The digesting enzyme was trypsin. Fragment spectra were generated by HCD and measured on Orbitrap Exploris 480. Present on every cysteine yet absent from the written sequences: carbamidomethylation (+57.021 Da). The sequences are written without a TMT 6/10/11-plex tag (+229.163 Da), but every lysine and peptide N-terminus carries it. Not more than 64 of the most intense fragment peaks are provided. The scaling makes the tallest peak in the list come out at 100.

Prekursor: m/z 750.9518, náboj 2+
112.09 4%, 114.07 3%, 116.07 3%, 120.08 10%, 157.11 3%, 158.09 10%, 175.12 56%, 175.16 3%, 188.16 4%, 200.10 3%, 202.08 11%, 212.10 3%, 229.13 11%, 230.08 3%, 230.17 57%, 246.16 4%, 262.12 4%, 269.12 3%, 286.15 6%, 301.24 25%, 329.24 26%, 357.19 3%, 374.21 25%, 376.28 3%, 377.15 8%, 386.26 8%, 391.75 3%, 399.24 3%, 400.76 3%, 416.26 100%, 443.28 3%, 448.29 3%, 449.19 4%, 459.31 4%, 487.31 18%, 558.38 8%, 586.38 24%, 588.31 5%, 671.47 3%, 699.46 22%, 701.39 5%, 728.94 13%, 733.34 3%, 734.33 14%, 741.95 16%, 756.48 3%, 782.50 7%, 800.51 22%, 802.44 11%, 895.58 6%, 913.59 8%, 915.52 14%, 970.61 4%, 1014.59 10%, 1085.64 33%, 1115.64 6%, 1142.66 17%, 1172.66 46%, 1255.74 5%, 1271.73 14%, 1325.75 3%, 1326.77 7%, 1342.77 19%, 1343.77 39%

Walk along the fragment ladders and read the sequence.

Since the precursor at m/z 750.9518 has charge 2+, its neutral mass is 1499.889 Da.

y ions in order from the C-terminus, measured from water plus a proton (19.018):
y1 175.12: +156.10 = R
y2 246.16: +71.04 = A
y4 416.26: +170.10 = a gap that could be A + V, or G + L/I
y6 588.31: +172.05 = a gap that could be D + G
y7 701.39: +113.08 = L/I
y8 802.44: +101.05 = T
y9 915.52: +113.08 = L/I
y10 1014.59: +99.07 = V
y11 1115.64: +101.05 = T
y12 1172.66: +57.02 = G
Gap between the last y ion and the whole peptide (MH+): 328.24 = V with the terminal +229.16

b ladder as read from the N-terminus, with a proton (1.007) as the base:
b1 329.24: +328.23 = V with the terminal +229.16
b2 386.26: +57.02 = G
b3 487.31: +101.05 = T
b4 586.38: +99.07 = V
b5 699.46: +113.08 = L/I
b6 800.51: +101.05 = T
b7 913.59: +113.08 = L/I
b8 970.61: +57.02 = G
b9 1085.64: +115.03 = D
b10 1142.66: +57.02 = G
b11 1255.74: +113.08 = L/I
Last b ion to whole peptide (MH+, less water): 227.15 = a gap that could be A + R, or L/I + N, or Q + V

Peptide matched to the spectrum: VGTVLTIGDGIAR, computed mass 1499.887 Da. The ladders do not distinguish L from I.

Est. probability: 0.99
Peaks accounted for:
416.26	y4
230.17	intact tag
175.12	y1
1172.66	y12
1085.64	b9
329.24	b1
301.24	a1
586.38	b4
699.46	b5
800.51	b6
487.31	b3
1142.66	b10
741.95	precursor-H2O^2
915.52	y9
229.13	y2-NH3
802.44	y8
1014.59	y10
158.09	y1-NH3
386.26	b2
558.38	a4
913.59	b7
782.50	b6-H2O
895.58	b7-H2O
1115.64	y11
588.31	y6
701.39	y7
1255.74	b11
459.31	a3
112.09	imm. R-NH3
970.61	b8
246.16	y2
671.47	a5
399.24	y4-NH3
230.08	int. GDG
157.11	y1-H2O